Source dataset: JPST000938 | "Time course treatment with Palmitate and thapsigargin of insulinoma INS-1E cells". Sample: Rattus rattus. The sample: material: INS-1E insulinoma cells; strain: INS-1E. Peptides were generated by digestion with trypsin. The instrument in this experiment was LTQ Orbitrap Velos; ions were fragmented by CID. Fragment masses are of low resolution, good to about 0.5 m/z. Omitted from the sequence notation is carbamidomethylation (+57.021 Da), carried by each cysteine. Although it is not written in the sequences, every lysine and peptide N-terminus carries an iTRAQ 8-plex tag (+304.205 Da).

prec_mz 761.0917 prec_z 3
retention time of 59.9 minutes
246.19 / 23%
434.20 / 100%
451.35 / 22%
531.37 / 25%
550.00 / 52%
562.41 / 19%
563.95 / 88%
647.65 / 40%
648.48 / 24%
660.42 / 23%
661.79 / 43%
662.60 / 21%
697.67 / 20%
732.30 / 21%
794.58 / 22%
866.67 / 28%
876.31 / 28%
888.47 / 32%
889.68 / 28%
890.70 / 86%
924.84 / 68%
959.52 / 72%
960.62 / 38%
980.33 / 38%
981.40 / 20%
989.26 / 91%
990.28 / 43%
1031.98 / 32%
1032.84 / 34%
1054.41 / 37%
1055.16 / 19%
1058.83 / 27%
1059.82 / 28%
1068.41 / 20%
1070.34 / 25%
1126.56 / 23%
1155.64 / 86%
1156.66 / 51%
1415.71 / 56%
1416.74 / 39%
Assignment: EKPYPVAEVEQLDR
Confidence: very strong, 99%
Formula: C88[13C]14H165N25[15N]2O31 | Calculated monoisotopic mass: 2280.2575 Da | Observed mass: 2280.253 Da | Order not fixed by the main ion series: P3-Y4, P5-V6, E8-E10, Q11-D13
Ion assignments:
mz,ion
434.20,b1
531.37,y4
563.95,b4++
661.79,b6++
697.67,b7++
866.67,b2
876.31,b10++
888.47,y7
924.84,y13++
959.52,y8
960.62,y8 13C
1054.41,b13++
1126.56,b4
1155.64,y10
1156.66,y10 13C
1415.71,y12
1416.74,y12 13C